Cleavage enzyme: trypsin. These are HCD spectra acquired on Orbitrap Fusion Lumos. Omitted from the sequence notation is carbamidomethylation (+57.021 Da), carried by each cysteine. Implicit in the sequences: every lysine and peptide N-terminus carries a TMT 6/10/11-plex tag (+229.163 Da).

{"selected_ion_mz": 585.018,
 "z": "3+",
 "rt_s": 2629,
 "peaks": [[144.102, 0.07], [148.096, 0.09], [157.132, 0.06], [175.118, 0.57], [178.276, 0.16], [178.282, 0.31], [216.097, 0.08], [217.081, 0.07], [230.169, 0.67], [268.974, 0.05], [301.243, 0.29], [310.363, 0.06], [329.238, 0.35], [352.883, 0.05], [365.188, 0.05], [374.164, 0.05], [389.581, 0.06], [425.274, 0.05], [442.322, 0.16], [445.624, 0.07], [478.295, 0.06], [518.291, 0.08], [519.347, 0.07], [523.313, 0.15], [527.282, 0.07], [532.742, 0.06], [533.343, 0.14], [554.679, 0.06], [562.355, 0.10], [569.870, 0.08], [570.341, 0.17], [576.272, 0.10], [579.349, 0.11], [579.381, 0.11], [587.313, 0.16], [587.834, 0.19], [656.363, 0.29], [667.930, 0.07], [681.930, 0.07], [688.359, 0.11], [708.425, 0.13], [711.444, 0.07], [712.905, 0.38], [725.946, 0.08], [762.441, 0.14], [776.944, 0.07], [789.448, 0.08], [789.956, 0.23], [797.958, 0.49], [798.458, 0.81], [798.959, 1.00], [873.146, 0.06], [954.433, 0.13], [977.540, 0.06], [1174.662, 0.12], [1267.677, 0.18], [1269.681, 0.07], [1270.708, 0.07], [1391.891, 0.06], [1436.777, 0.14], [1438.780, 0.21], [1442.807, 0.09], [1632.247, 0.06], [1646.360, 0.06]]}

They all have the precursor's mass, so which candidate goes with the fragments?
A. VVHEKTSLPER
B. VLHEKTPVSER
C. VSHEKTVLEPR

Best fit: B
b and y ion matches: 4 for A, 14 for B and 4 for C.

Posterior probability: 0.99
Ions assigned:
* 175.118 = y1
* 230.169 = tag ion
* 301.243 = a1
* 329.238 = b1
* 374.164 = y3-NH3
* 442.322 = b2
* 523.313 = y7++
* 533.343 = b5++
* 579.381 = b3
* 587.313 = y5
* 587.834 = y8++
* 656.363 = y9++
* 681.930 = b8++
* 688.359 = y6
* 708.425 = b4
* 712.905 = y10++
* 1174.662 = y8